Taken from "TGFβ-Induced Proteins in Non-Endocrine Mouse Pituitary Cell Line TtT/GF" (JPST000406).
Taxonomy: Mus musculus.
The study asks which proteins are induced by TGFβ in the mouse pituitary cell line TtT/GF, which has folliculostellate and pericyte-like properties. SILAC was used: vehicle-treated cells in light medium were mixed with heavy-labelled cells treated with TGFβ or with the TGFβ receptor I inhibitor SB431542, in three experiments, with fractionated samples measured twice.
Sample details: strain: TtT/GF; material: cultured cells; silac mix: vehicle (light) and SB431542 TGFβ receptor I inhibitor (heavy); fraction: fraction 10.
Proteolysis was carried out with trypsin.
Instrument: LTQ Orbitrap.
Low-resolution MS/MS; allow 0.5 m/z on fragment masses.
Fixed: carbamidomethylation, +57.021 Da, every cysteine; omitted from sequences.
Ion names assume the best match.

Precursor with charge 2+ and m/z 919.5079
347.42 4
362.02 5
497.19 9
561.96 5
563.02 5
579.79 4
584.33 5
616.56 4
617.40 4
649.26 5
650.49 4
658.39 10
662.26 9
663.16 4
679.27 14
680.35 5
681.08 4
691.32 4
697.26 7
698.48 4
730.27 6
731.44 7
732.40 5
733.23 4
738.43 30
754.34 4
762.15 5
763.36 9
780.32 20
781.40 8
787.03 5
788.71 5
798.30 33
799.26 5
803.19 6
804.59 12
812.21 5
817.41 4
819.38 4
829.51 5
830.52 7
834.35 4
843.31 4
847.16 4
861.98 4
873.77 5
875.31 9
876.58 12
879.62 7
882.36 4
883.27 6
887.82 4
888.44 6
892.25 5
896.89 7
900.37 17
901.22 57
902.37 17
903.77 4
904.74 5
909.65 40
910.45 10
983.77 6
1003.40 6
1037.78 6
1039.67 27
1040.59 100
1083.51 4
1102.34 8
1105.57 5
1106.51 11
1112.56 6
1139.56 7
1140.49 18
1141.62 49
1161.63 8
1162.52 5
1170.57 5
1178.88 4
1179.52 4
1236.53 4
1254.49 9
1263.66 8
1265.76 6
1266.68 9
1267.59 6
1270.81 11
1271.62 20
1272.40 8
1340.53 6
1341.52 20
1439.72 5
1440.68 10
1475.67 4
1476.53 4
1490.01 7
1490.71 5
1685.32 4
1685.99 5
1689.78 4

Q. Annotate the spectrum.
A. y9 (1040.59), y10 +T (1141.62), y11 +L (1254.49), y12 +S (1341.52), y13 +V (1440.68), b5 (497.19), b6 +S (584.33), b7 +L (697.26), b8 +T (798.30), b11 +PST (1083.51), y6-NH3 (738.43), y11-H2O (1236.53), y12-H2O(2+) (662.26), b7-H2O (679.27), b8-H2O (780.32), b8 M+1 (799.26)

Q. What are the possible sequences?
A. NPSVVSLTPSTFNELVK(+6.02) [99%]